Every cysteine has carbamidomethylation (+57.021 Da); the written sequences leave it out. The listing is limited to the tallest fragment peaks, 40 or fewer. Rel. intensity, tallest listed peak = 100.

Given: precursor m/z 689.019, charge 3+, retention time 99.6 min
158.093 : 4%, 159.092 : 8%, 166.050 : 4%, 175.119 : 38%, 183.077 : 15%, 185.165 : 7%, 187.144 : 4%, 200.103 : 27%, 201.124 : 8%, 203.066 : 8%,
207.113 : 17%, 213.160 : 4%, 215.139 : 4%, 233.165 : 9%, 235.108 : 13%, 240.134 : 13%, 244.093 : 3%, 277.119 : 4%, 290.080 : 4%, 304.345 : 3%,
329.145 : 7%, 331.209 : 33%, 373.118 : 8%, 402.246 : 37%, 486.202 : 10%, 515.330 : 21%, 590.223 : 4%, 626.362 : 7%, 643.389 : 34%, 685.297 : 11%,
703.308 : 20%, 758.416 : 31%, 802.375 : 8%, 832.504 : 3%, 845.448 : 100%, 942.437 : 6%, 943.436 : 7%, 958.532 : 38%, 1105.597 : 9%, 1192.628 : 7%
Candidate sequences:
1) AQECTIVASFLSDQLAGVR (almost certain, 99%)
Calculated mass: 2064.0310 Da; Cleavages seen: 15 of 18; Stretches of unproven order: A1-Q2, C4-T5, G17-V18
Annotation: y(1)-NH3 at 158.093; y(1) at 175.119; b(2)-NH3 at 183.077; internal IV-CO at 185.165; internal TI-CO at 187.144; b(2) at 200.103; internal LS at 201.124; internal SD at 203.066; internal SF-CO at 207.113; internal IV at 213.160; internal TI at 215.139; internal SF at 235.108; internal DQ at 244.093; internal EC at 290.080; b(3) at 329.145; y(3) at 331.209; y(4) at 402.246; y(5) at 515.330; b(5) at 590.223; y(6)-NH3 at 626.362; y(6) at 643.389; b(6)-H2O at 685.297; b(6) at 703.308; y(7) at 758.416; b(7) at 802.375; y(8) at 845.448; b(9)-H2O at 942.437; b(9)-H2O 13C at 943.436; y(9) at 958.532; y(10) at 1105.597; y(11) at 1192.628

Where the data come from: The protease used was trypsin. Analysis was carried out on Q Exactive.